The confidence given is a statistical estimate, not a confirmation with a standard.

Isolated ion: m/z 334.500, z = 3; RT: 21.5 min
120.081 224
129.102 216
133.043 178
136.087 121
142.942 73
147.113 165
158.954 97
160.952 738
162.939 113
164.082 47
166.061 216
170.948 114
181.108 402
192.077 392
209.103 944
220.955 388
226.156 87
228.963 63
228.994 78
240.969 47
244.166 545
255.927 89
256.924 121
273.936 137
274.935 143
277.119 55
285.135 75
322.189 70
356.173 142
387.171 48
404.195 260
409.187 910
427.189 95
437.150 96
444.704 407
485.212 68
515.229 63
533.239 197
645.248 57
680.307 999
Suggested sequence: LAHFEC(cam)PK (prob. 99%)
PTMs: carbamidomethylation on C6
Formula: C45H68N12O12S
Explained intensity: 66%
Bonds covered: 7 of 7
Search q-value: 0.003
Neutral mass: 1000.478 Da
Labelled peaks: imm(F) = 120.08; y1-H2O = 129.10; imm(C(cam)) = 133.04; y1 = 147.11; int. AH-CO = 181.11; int. AH = 209.10; y2-H2O = 226.16; y2 = 244.17; int. FE = 277.12; int. HF = 285.14; b3 = 322.19; int. AHF = 356.17; y3-NH3 = 387.17; y3 = 404.20; y6(2+) = 409.19; int. FEC(cam) = 437.15; y7(2+) = 444.70; int. AHFE = 485.21; y4-H2O = 515.23; y4 = 533.24; y5 = 680.31

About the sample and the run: Sample conditions: organism: Metallosphaera javensis and Candidatus Micrarchaeota ARM-1; material: whole cells; treatment: co-culture with symbiont ARM-1. Protease used: trypsin. The instrument was Orbitrap Exploris 480, and the fragmentation method was HCD.